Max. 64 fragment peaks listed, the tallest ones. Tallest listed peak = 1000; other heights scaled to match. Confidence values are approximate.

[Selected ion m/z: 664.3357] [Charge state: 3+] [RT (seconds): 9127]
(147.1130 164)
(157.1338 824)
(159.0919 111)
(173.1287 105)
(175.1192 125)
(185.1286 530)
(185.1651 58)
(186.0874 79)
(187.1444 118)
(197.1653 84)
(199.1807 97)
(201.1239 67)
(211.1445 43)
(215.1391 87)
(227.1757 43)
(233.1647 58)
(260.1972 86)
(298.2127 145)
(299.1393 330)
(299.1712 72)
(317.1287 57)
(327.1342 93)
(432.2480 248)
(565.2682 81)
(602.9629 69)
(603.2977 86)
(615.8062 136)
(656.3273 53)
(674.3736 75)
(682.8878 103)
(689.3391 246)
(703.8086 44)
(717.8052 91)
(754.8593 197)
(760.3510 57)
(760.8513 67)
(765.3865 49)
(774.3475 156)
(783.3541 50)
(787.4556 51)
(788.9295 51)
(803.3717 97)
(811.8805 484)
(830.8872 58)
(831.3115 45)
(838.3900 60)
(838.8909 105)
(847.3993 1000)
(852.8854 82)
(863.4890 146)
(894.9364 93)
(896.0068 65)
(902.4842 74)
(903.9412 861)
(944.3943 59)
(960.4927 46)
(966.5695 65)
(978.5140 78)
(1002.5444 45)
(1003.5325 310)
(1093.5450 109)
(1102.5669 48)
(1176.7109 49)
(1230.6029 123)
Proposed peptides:
* ALIANMFHDDFRYHLK, firm, 99%
Modifications: none
Cleavages seen: 12 of 15
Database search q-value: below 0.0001
Stretches of unproven order: F11-H14
Assignments: 847.3993 = y13^2 | 903.9412 = y14^2 | 157.1338 = a2 | 185.1286 = b2 | 811.8805 = y12^2 | 432.2480 = y6^2 | 689.3391 = y10^2 | 754.8593 = y11^2 | 147.1130 = y1 | 863.4890 = y6 | 298.2127 = b3 | 615.8062 = y9^2 | 1230.6029 = y9 | 1093.5450 = y8 | 838.8909 = y13-17^2 | 803.3717 = y12-17^2 | 199.1807 = internal-LI-28 | 894.9364 = y14-18^2 | 260.1972 = y2 | 603.2977 = y14^3 isotope | 565.2682 = y13^3 | 186.0874 = internal-AN | 978.5140 = y7 | 299.1712 = internal-IAN | 602.9629 = y14^3 | 838.3900 = y13-18^2 | 317.1287 = internal-ANM | 960.4927 = y15^2 | 227.1757 = internal-LI

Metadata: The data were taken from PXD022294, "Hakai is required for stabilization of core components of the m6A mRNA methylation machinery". Derived from Drosophila melanogaster. Sample conditions: strain: S2R+; material: cells; genotype: control knockdown (lacZ dsRNA). Peptides were generated by digestion with trypsin. Mass spectrometer: Q Exactive Plus. Fragmentation method: HCD.